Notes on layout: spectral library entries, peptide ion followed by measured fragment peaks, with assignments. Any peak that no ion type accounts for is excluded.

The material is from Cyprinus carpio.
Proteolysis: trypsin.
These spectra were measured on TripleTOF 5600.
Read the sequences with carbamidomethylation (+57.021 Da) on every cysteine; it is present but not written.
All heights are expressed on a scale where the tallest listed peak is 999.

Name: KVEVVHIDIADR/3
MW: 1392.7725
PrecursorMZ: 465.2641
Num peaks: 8
110.071 543 immonium H
175.117 396 y1
361.185 217 y3
439.248 322 b4-NH3
555.352 222 b5
589.291 999 y5
633.348 220 y11^2+
702.364 444 y6
Confidence: 0.99